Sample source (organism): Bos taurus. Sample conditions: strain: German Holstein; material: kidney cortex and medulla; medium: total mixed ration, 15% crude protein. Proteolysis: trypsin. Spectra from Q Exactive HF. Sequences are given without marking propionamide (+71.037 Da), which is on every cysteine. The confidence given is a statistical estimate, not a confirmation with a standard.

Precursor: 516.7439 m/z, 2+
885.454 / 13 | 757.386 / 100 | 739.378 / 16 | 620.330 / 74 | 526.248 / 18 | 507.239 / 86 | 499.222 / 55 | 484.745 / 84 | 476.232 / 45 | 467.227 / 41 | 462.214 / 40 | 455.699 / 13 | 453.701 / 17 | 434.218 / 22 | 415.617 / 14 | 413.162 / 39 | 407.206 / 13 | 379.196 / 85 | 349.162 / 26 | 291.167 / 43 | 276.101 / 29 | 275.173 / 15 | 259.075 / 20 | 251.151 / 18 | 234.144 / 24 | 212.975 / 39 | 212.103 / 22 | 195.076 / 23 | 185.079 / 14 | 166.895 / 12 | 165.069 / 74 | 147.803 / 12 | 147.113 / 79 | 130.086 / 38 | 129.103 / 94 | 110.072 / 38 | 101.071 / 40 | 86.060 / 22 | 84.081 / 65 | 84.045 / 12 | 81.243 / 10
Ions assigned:
y(1) +K: 147.113
y(2) +S: 234.144
y(3) +G: 291.167
y(5) +SE: 507.239
y(6) +L: 620.330
y(7) +H: 757.386
y(7)(2+): 379.196
y(8) +Q: 885.454
b(2) +M(ox)Q: 276.101
b(3) +H: 413.162
b(4) +L: 526.248
y(1)-18: 129.103
y(1)-17: 130.086
y(7)-18: 739.378
y(8)-18(2+): 434.218
b(2)-64: 212.103
b(2)-17: 259.075
b(3)-64: 349.162
precursor-64(2+): 484.745
int(HL): 251.151
int(HLSE): 467.227
imm E-18: 84.045
imm K-17: 84.081
imm Q: 101.071
imm H: 110.072
Suggested sequence: M(ox)QHLSEGSK, probability 0.99
Modifications: oxidation on M1 | Elemental formula: C41H69N13O16S | Precursor mass error: +2.6 ppm | Intensity explained: 73% | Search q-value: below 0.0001 | Organism: Bos taurus